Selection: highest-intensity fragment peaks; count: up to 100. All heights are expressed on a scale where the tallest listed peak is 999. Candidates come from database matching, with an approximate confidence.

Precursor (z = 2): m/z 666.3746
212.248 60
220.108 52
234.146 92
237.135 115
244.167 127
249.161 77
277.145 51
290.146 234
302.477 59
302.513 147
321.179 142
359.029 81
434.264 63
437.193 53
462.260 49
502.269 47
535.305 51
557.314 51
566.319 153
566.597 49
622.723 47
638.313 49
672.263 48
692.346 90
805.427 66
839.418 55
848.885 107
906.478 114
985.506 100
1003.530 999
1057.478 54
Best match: SLKPTLTEESVK [almost certain]
Mods: none
Elemental formula: C58H102N14O21
Monoisotopic mass: 1330.7344 Da
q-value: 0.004
Species: Homo sapiens
Precursor neutral mass: 1330.735 Da
Order taken from the database: S1-L2, T7-E8, E9-K12
Fragment matches: 1003.53 [y9], 566.32 [y10++], 906.48 [y8], 692.35 [y6], 805.43 [y7], 557.31 [y10-H2O++], 462.26 [y4], 502.27 [y9++]

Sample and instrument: Species sampled: Homo sapiens. Sample conditions: method: label-free LC-MS/MS, Q Exactive HF-X. Proteolysis: trypsin. Dissociation method: HCD.